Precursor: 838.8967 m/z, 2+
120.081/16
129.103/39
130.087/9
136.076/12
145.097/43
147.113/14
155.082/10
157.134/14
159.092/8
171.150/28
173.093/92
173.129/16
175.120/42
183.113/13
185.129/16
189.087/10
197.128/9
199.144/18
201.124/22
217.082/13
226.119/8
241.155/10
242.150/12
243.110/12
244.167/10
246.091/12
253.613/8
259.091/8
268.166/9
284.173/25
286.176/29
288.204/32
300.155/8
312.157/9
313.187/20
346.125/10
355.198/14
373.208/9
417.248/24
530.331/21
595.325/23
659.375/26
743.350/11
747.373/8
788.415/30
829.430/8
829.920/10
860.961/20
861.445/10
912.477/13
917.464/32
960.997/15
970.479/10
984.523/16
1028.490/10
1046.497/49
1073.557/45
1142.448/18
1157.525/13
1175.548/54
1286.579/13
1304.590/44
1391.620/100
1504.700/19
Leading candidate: TALSEEEEEELELR
Match probability: 0.99
Modified residues: none; Calculated monoisotopic mass: 1675.7788 Da; Mass error: +0.0 ppm; Backbone bonds with an ion: 12 of 13; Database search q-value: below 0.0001; Protein match: Midasin (Mdn1, A2ANY6); Order not fixed by the main ion series: T1-A2
Fragment assignments: 175.120 y1 | 288.204 y2 | 417.248 y3 | 530.331 y4 | 659.375 y5 | 788.415 y6 | 917.464 y7 | 1046.497 y8 | 1175.548 y9 | 1304.590 y10 | 1391.620 y11 | 1504.700 y12 | 173.093 b2 | 286.176 b3 | 373.208 b4 | 1028.490 y8-H2O | 1157.525 y9-H2O | 1286.579 y10-H2O | 155.082 b2-H2O | 268.166 b3-H2O | 355.198 b4-H2O | 145.097 a2 | 157.134 int AL-CO | 173.129 int LS-CO | 183.113 int LS-H2O | 185.129 int AL | 189.087 int SE-CO | 201.124 int LS | 217.082 int SE | 259.091 int EE | 346.125 int SEE

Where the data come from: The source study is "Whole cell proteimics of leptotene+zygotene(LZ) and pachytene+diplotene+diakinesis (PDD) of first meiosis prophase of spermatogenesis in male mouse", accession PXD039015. Source organism: Mus musculus. The proteins had been digested by trypsin. Fragment spectra were generated by HCD and measured on Q Exactive Plus.